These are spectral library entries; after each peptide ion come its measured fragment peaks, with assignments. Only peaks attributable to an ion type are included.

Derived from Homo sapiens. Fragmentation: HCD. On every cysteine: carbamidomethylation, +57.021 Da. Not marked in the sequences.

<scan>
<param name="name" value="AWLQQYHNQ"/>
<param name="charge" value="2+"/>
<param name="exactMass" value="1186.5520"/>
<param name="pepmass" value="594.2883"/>
<mz_values>110.073 130.051 136.077 147.078 159.093 230.131 242.152 244.095 252.111 257.127 258.126 261.122 272.178 300.173 301.132 370.212 371.212 381.156 398.182 415.175 420.191 429.188 457.217 465.730 533.279 543.237 544.224 550.258 557.255 561.247 672.283 689.305 800.341 817.364 913.424 930.450</mz_values>
<intensity_values>7 2 2 3 9 46 9 4 6 3 100 10 6 2 9 4 8 4 30 3 1 4 1 1 1 3 4 1 2 19 15 21 28 18 9 47</intensity_values>
<ann>"immonium H" "y(1)-NH3" "immonium Y" "y(1)" "immonium W" "a(2)" "int LQ" "y(2)-NH3" "int HN" "int QQ" "b(2)" "y(2)" "int WL-CO" "int WL" "int YH" "int LQQ" "b(3)" "y(3)-NH3" "y(3)" "int YHN" "int QQY" "int QYH" "y(7)-NH3²⁺" "y(7)²⁺" "int LQQY" "y(4)-H2O" "y(4)-NH3" "y(8)-NH3²⁺" "int QQYH" "y(4)" "y(5)-NH3" "y(5)" "y(6)-NH3" "y(6)" "y(7)-NH3" "y(7)"</ann>
</scan>
Certainty: very strong, 99%

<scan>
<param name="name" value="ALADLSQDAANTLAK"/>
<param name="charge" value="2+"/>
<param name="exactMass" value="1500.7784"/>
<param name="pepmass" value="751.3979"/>
<mz_values>129.103 130.087 147.114 157.134 185.130 187.072 198.088 200.140 201.124 216.099 218.151 229.119 256.167 300.157 331.126 331.237 343.198 353.183 371.194 413.244 432.286 444.215 456.283 484.279 529.302 546.327 617.368 688.401 803.431 914.463 931.488 1000.509 1001.498 1018.522 1131.605 1229.617 1246.624 1317.675</mz_values>
<intensity_values>15 9 14 89 91 8 3 4 23 13 16 13 15 53 4 11 4 7 42 8 21 3 11 7 3 21 23 39 49 29 22 9 8 100 19 4 15 12</intensity_values>
<ann>"y(1)-H2O" "y(1)-NH3" "y(1)" "a(2)" "b(2)" "int AD" "int SQ-H2O" "y(2)-H2O" "y(2)-NH3" "int SQ" "y(2)" "int DL" "b(3)" "int LAD" "int SQD" "y(3)" "a(4)" "b(4)-H2O" "b(4)" "int LADL" "y(4)" "int DLSQ" "a(5)" "b(5)" "y(5)-NH3" "y(5)" "y(6)" "y(7)" "y(8)" "y(9)-NH3" "y(9)" "y(10)-H2O" "y(10)-NH3" "y(10)" "y(11)" "y(12)-NH3" "y(12)" "y(13)"</ann>
</scan>
Certainty: very strong, 99%

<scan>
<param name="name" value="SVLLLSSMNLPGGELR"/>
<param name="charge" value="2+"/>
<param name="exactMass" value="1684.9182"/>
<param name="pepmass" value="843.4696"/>
<mz_values>159.113 175.119 187.108 199.181 201.124 227.176 243.134 282.184 288.204 300.193 325.189 385.281 395.268 413.277 498.365 508.352 526.360 531.291 611.314 628.343 741.423 838.446 855.473 945.503 986.509 1058.597 1073.541 1143.561 1160.579 1273.660</mz_values>
<intensity_values>9 5 28 10 4 11 3 3 11 79 3 9 12 29 5 10 4 5 3 100 13 3 30 3 27 9 40 5 80 37</intensity_values>
<ann>"a(2)" "y(1)" "b(2)" "int LL-CO" "int LS" "int LL" "int EL" "b(3)-H2O" "y(2)" "b(3)" "int NLP" "a(4)" "b(4)-H2O" "b(4)" "a(5)" "b(5)-H2O" "b(5)" "y(5)" "y(6)-NH3" "y(6)" "y(7)" "y(8)-NH3" "y(8)" "b(9)" "y(9)" "b(10)" "y(10)" "y(11)-NH3" "y(11)" "y(12)"</ann>
</scan>
Certainty: very strong, 99%

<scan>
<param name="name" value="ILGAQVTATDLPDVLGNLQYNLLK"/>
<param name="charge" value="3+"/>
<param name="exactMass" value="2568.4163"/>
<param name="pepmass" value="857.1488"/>
<mz_values>129.066 129.103 130.086 136.076 147.113 172.073 185.092 199.181 200.140 213.087 217.081 227.176 228.134 242.151 242.187 257.125 260.198 278.115 284.197 285.158 312.156 341.218 355.234 356.192 370.209 373.283 391.197 406.170 425.241 455.298 482.261 483.292 487.325 554.364 582.365 596.304 650.388 665.395 683.412 743.916 754.444 761.425 778.445 838.474 891.532 952.514 970.521 1005.571 1045.568 1062.595 1065.602 1066.586 1083.611 1158.639 1159.650 1175.670 1274.761 1295.690 1389.784 1486.829 1487.825</mz_values>
<intensity_values>4 13 16 5 25 3 9 19 4 100 3 15 4 5 3 11 21 8 12 14 37 9 3 3 5 11 8 4 5 3 3 3 21 5 21 3 38 10 3 4 9 15 32 3 16 12 42 18 19 84 21 12 32 3 4 17 3 13 3 4 5</intensity_values>
<ann>"int GA" "y(1)-H2O" "y(1)-NH3" "immonium Y" "y(1)" "int GN" "int PD-CO" "a(2)" "int QV-CO" "int PD" "int TD" "b(2)" "int QV" "int LQ" "y(2)-H2O" "int GAQ" "y(2)" "int YN" "b(3)" "int LGN" "int PDV" "int NLL" "b(4)" "int NLQ" "int LGAQ" "y(3)" "int YNL" "int QYN" "int LPDV" "a(5)" "int PDVLG" "b(5)" "y(4)" "a(6)" "b(6)" "int PDVLGN" "y(5)" "b(7)-H2O" "b(7)" "y(13)²⁺" "b(8)" "y(6)-NH3" "y(6)" "b(9)-NH3" "y(7)" "b(10)-H2O" "b(10)" "y(8)" "y(9)-NH3" "y(9)" "b(11)-H2O" "b(11)-NH3" "b(11)" "y(10)-NH3" "y(10)-NH3+i" "y(10)" "y(11)" "b(13)" "y(12)" "y(13)" "y(13)+i"</ann>
</scan>
Certainty: very strong, 99%

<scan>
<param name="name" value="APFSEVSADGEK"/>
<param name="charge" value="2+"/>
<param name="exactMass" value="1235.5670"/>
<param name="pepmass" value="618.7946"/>
<mz_values>120.082 129.103 130.087 141.103 147.114 169.099 187.073 187.109 199.073 207.114 217.083 217.135 235.110 244.095 245.130 274.106 298.156 314.152 316.170 332.163 333.180 346.143 364.154 375.203 385.189 403.200 448.209 461.205 514.235 519.245 525.745 532.241 560.276 574.268 583.276 588.270 603.317 606.278 609.793 631.318 705.347 816.380 834.391 903.415 921.424 1068.492 1165.550</mz_values>
<intensity_values>28 9 5 38 8 45 1 1 1 15 2 30 9 2 17 2 2 4 8 8 36 2 4 1 2 3 9 5 4 11 1 5 4 18 51 4 2 43 4 2 35 6 27 6 100 72 5</intensity_values>
<ann>"immonium F" "y(1)-H2O" "y(1)-NH3" "a(2)" "y(1)" "b(2)" "int AD" "int VS" "int SE-H2O" "int FS-CO" "int SE" "int PF-CO" "int FS" "int ADG" "int PF" "int SAD" "b(3)-H2O" "int PFS-H2O" "b(3)" "int PFS" "y(3)" "int FSE-H2O" "int FSE" "a(4)" "b(4)-H2O" "b(4)" "y(4)" "int PFSE" "b(5)-H2O" "y(5)" "y(10)-H2O²⁺" "b(5)" "int PFSEV" "y(11)-H2O²⁺" "y(11)²⁺" "y(6)-H2O" "a(6)" "y(6)" "parent-H2O²⁺" "b(6)" "y(7)" "y(8)-H2O" "y(8)" "y(9)-H2O" "y(9)" "y(10)" "y(11)"</ann>
</scan>
Certainty: very strong, 99%